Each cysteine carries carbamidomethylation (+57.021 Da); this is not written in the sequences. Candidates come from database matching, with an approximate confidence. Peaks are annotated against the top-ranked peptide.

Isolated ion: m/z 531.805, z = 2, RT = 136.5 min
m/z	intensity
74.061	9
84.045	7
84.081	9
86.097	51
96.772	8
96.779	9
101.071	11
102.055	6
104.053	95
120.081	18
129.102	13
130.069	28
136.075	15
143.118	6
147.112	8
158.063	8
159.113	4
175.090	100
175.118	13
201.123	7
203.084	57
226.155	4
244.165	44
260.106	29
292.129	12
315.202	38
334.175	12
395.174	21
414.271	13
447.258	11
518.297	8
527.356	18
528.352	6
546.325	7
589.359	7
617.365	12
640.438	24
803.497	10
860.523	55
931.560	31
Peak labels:
84.081,K-NH3 immonium
86.097,L/I immonium
104.053,M immonium
129.102,y1-H2O
136.075,Y immonium
147.112,y1
175.090,a2
203.084,b2
226.155,y2-H2O
244.165,y2
260.106,b3
292.129,internal-AGY
315.202,y3
334.175,internal-GYI
414.271,y4
447.258,internal-GYIL
527.356,y5
640.438,y6
803.497,y7
860.523,y8
931.560,y9
Putative peptide: MAGYILVAPK, probability 99%
Mods: none
Bond coverage: 9 of 9
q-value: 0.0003
Neutral mass: 1061.595 Da

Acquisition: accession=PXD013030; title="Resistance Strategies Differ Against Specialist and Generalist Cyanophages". The protease used was trypsin. Instrument: Q Exactive (fragmentation by HCD).